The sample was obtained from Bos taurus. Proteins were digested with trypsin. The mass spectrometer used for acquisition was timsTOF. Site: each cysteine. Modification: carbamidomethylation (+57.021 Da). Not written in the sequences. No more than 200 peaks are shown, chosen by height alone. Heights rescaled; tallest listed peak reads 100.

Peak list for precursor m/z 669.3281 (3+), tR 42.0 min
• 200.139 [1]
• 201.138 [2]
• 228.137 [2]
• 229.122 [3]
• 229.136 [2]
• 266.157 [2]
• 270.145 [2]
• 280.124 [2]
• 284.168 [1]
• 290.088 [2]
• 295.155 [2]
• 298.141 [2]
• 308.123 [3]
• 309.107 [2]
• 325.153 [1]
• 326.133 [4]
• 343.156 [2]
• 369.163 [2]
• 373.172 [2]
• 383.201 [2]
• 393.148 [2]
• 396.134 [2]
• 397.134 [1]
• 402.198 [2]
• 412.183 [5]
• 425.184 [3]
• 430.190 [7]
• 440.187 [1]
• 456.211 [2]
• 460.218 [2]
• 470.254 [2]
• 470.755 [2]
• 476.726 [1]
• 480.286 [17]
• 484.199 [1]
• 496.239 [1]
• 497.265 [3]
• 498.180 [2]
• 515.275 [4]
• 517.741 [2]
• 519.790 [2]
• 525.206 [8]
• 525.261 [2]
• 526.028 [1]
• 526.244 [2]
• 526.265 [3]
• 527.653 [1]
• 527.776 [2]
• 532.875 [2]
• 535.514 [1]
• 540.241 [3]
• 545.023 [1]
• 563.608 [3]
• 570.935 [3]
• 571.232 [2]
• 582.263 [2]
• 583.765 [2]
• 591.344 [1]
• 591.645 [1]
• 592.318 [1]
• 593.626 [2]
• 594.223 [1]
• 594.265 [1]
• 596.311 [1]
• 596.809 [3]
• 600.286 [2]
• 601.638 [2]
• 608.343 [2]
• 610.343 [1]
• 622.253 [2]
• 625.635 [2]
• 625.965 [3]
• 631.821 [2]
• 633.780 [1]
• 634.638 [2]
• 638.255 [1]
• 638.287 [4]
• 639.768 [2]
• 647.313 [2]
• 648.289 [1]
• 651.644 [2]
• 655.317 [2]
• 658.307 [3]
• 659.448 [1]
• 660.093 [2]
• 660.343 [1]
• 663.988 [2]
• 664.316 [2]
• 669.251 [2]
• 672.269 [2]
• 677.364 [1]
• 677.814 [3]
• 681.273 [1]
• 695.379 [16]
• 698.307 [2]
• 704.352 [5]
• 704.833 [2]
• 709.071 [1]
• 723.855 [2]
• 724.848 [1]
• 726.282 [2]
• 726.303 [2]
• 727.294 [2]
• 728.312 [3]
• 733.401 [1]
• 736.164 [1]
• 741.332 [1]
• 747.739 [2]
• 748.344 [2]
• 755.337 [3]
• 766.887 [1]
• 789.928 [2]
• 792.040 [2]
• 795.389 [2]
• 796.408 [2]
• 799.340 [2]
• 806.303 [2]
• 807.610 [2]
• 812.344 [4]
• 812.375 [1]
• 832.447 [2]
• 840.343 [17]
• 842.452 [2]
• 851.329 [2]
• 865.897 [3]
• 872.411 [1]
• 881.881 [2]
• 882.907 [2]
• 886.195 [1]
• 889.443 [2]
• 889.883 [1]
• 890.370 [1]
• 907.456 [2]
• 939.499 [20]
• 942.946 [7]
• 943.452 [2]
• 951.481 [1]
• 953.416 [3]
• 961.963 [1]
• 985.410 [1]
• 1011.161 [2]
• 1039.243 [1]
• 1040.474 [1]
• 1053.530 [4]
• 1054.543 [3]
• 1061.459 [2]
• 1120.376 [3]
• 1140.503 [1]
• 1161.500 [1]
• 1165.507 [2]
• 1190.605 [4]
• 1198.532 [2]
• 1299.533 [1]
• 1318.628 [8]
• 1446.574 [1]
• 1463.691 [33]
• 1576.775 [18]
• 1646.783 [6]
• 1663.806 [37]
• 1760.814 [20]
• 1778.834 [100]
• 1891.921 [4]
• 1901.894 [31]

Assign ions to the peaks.
y2 +HK 284.168
y4 +PV 480.286
y5 +Q 608.343
y6 +S 695.379
y7 +F 842.452
y8 +P 939.499
y8++ 470.254
y9 +N 1053.530
y10 +H 1190.605
y13 +GSE 1463.691
y14 +L 1576.775
y15 +S 1663.806
y16 +D 1778.834
y17 +L 1891.921
b2 +NL 228.137
b3 +D 343.156
b4 +S 430.190
b6 +LG 600.286
b9 +SEH 953.416
b15++ 812.375
y2-H2O 266.157
y6-H2O 677.364
y13-NH3++ 723.855
y15-NH3 1646.783
y16-H2O 1760.814
b3-H2O 325.153
b3-NH3 326.133
b4-H2O 412.183
b5-H2O 525.261
b5-NH3 526.244
b8-NH3 799.340
b14-NH3++ 755.337
a2 200.139
a4 402.198
int(DSLG) 373.172
int(PFSQ) 460.218
y8++ M+1 470.755
y9 M+1 1054.543

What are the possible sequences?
{"NLDSLGSEHNPFSQPVHK": "very high"}

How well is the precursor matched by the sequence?
theoretical_mz=669.3291; error=-1.4 ppm.

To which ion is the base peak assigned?
m/z 1778.834 is assigned as y16, that is, the last 16 residues (DSLGSEHNPFSQPVHK), charge 1+.